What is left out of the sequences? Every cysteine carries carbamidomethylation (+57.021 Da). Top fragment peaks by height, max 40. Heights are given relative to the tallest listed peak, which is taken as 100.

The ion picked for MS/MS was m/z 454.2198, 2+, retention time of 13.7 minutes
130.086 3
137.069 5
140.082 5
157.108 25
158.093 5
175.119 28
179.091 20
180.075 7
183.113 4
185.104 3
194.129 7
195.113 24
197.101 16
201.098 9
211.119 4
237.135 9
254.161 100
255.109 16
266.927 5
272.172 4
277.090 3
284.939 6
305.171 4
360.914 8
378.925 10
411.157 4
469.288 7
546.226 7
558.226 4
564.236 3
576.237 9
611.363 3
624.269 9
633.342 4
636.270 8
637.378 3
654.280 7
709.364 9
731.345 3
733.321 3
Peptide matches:
#1 RPSGVPDR, carrying an aluminium ion in place of three protons (+23.958 Da) at an undetermined site	25%
Assigned peaks: y1 +R 175.119; y3 +PD[Cation:Al] 411.157; y6 +SGV 654.280; b2 +RP 254.161; b7 733.321; y1-H2O 157.108; y1-NH3 158.093; y6-H2O 636.270; b2-NH3 237.135

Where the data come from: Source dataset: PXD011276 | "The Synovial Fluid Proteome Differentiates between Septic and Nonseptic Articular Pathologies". Origin (species): Equus caballus. Experimental condition: material: synovial fluid; health: healthy; collection: post mortem, abattoir; extract: ProteoMiner low-abundance protein enrichment, on-bead tryptic digest. Proteins were digested with trypsin. The peptides were measured on Q Exactive.